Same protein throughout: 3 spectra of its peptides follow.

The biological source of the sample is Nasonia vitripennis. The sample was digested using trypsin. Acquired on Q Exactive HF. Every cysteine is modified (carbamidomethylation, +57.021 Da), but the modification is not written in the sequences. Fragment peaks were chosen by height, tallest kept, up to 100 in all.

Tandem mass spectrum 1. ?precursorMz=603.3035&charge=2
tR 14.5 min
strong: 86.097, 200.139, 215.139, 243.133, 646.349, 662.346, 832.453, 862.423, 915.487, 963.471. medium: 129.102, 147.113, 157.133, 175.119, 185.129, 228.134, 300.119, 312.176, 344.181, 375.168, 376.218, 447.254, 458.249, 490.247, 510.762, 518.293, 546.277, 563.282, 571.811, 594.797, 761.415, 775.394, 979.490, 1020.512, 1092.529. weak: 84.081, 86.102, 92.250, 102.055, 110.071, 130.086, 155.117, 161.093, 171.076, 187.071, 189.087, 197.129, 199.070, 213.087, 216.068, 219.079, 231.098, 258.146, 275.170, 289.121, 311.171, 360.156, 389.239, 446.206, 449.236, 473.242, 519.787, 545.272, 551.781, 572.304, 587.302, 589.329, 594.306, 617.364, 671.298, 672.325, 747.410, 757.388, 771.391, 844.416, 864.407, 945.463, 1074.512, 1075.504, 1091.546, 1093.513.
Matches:
1) IETSEGAAATQK	firm
Matched peaks:
Imm-K-NH3: 84.081
Imm-L/I: 86.097
Imm-E: 102.055
y1-H2O+: 129.102
y1-NH3+: 130.086
y1+: 147.113
internal-TS-CO: 161.093
internal-TS-H2O: 171.076
internal-EG: 187.071
internal-TS: 189.087
internal-ET-H2O: 213.087
a2+: 215.139
internal-ET: 231.098
b2+: 243.133
y2-NH3+: 258.146
y2+: 275.170
b3+: 344.181
y3+: 376.218
y4+: 447.254
y5+: 518.293
y6-NH3+: 572.304
y6+: 589.329
y7+: 646.349
y8-H2O+: 757.388
y8+: 775.394
y9-H2O+: 844.416
y9+: 862.423
y10-H2O+: 945.463
y10+: 963.471
y11-H2O+: 1074.512

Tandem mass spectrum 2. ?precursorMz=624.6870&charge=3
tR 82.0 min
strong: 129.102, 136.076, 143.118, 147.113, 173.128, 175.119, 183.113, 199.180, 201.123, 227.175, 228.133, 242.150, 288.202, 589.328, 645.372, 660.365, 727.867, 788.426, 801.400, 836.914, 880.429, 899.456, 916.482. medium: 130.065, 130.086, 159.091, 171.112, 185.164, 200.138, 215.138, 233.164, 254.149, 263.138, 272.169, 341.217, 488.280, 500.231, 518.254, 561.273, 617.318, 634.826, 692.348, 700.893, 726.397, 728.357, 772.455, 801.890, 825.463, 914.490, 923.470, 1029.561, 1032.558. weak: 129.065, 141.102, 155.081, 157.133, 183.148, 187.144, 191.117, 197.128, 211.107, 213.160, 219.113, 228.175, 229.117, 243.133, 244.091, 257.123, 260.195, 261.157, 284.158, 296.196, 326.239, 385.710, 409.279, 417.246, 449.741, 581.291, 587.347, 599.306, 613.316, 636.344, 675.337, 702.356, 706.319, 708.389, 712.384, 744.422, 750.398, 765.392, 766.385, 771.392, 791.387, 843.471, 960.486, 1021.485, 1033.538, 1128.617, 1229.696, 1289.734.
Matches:
1) LLVTDTTVIQQATAELR	firm
Matched peaks:
y1+: 175.119
a2+: 199.180
b2+: 227.175
y2+: 288.202
b3+: 326.239
internal-VIQ: 341.217
y7-H2O++: 385.710
b4-H2O+: 409.279
y3+: 417.246
y8-H2O++: 449.741
y4+: 488.280
y5+: 589.328
y6+: 660.365
b7-H2O+: 726.397
b7+: 744.422
y14-NH3++: 765.392
y7-NH3+: 771.392
y7+: 788.426
b8-H2O+: 825.463
b8+: 843.471
y8-NH3+: 899.456
y8+: 916.482
y9+: 1029.561
y10+: 1128.617
y11+: 1229.696

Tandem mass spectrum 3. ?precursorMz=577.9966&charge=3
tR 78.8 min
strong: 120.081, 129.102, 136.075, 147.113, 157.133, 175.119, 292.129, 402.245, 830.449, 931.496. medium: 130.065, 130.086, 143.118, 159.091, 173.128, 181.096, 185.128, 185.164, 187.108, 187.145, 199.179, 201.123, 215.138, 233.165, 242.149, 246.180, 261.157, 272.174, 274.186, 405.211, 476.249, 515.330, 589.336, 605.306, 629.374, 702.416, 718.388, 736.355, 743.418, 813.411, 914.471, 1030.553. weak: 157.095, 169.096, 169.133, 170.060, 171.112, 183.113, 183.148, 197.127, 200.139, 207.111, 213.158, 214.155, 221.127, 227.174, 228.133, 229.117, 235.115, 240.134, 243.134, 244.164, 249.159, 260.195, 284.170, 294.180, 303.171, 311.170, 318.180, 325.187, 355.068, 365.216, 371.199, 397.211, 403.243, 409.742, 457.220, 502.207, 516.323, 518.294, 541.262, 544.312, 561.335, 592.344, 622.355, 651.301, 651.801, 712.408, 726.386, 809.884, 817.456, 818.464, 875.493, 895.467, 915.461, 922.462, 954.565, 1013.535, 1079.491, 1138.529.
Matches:
1) ALYQLIVTSNNLQVR	firm
Matched peaks:
Imm-Y: 136.075
a2+: 157.133
y1+: 175.119
b2+: 185.128
y2+: 274.186
y3+: 402.245
internal-LYQ: 405.211
b4+: 476.249
y4+: 515.330
internal-LYQL: 518.294
b5+: 589.336
y5+: 629.374
b6+: 702.416
y6-NH3+: 726.386
y6+: 743.418
y7-NH3+: 813.411
y7+: 830.449
y8-NH3+: 914.471
y8+: 931.496
y9-NH3+: 1013.535
y9+: 1030.553

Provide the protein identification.
Importin N-terminal domain-containing protein (100121570, A0A7M7G6M4).

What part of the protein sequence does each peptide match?
LLVTDTTVIQQATAELR (8-24), ALYQLIVTSNNLQVR (35-49), IETSEGAAATQK (737-748).

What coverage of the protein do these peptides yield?
A total of 44 of 1082 residues (4%).